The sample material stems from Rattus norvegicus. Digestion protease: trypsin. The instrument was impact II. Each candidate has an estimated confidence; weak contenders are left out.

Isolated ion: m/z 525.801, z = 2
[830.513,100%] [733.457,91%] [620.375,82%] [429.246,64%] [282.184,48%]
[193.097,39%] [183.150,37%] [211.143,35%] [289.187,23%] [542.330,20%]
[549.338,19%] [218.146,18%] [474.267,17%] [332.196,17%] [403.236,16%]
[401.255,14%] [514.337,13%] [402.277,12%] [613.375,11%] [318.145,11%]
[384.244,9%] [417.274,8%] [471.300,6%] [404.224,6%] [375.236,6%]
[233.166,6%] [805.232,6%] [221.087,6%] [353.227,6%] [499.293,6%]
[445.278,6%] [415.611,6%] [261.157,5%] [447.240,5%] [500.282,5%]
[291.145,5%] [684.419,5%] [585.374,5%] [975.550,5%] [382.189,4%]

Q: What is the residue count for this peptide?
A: Residues: 10.

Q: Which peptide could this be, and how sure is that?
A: GYPLAFIAAK
Conf.: 99%

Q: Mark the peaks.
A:
830.51	y8
733.46	y7
620.38	y6
429.25	int(PLAF)
193.10	a2
183.15	int(PL-CO)
211.14	int(PL)
289.19	y3
542.33	int(PLAFI)
549.34	y5
218.15	y2
332.20	int(LAF)
403.24	int(AFIA)
402.28	y4
318.15	b3
233.17	int(FI-CO)
445.28	int(LAFI)
261.16	int(FI)

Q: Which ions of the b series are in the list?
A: b3.

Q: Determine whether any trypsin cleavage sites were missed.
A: No.